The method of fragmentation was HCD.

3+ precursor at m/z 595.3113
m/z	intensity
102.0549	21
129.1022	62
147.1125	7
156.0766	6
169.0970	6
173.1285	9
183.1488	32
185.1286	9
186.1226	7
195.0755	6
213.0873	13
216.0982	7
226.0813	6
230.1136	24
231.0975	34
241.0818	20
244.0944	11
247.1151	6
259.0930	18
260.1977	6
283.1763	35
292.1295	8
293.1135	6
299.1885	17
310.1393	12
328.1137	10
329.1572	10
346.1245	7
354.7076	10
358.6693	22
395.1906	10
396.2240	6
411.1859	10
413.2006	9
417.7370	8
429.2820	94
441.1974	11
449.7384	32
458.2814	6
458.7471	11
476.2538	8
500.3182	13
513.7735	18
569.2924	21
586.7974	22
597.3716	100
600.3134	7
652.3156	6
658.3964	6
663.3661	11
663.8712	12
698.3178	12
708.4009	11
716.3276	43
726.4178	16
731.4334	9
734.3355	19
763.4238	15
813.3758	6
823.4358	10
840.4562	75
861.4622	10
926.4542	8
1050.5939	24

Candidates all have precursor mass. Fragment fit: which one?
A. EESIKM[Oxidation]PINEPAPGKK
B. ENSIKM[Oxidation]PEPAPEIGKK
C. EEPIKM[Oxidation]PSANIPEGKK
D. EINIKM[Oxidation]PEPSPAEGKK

Selected: A, EESIKM[Oxidation]PINEPAPGKK.

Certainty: confident
Fragment annotation:
147.1125 → y1 +K
429.2820 → y4 +PGK
500.3182 → y5 +A
597.3716 → y6 +P
299.1885 → y6^2
726.4178 → y7 +E
840.4562 → y8 +N
1050.5939 → y10 +PI
663.3661 → y12^2 +KM[Oxidation]
763.4238 → y14^2 +SI
259.0930 → b2 +EE
346.1245 → b3 +S
734.3355 → b6 +IKM[Oxidation]
129.1022 → y1-18
708.4009 → y7-18
354.7076 → y7-18^2
823.4358 → y8-17
241.0818 → b2-18
328.1137 → b3-18
441.1974 → b4-18
569.2924 → b5-18
716.3276 → b6-18
358.6693 → b6-18^2
813.3758 → b7-18
102.0549 → a1
231.0975 → a2
169.0970 → int PA
186.1226 → int GK
216.0982 → int NE-28
226.0813 → int NE-18
244.0944 → int NE
283.1763 → int PGK
395.1906 → int EPAP
476.2538 → int SIKM[Oxidation]
663.8712 → y12^2+i